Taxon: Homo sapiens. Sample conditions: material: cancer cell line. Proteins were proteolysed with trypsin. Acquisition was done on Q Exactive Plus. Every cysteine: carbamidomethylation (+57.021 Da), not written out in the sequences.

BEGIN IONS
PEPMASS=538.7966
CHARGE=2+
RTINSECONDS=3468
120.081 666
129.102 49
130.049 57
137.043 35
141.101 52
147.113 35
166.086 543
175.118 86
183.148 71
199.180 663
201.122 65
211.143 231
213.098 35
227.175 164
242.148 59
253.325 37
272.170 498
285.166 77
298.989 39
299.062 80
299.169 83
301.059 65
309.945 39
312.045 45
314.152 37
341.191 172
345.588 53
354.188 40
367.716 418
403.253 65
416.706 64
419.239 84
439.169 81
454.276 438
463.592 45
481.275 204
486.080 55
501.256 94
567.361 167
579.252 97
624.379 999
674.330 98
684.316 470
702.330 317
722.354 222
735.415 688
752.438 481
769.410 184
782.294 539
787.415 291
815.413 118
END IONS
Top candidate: ILQGLLS(+79.97)PR (0.99)
Precursor error: -0.4 ppm
Matched intensity: 41%
Cleavages seen: 5 of 8
Source protein: Serine/threonine-protein kinase SIK3 (SIK3, Q9Y2K2)
Residues: 968-976
Specificity: one end was not made by the enzyme
Order taken from the database: G4-L6
Marked peaks: 175.12: y1; 199.18: a2; 227.18: b2; 242.15: int. LQ; 272.17: y2; 299.17: int. LQG; 341.19: y3-H3PO4; 416.71: y7-H2O++; 439.17: y3; 454.28: y4-H3PO4; 567.36: y5-H3PO4; 624.38: y6-H3PO4; 722.35: y6; 752.44: y7-H3PO4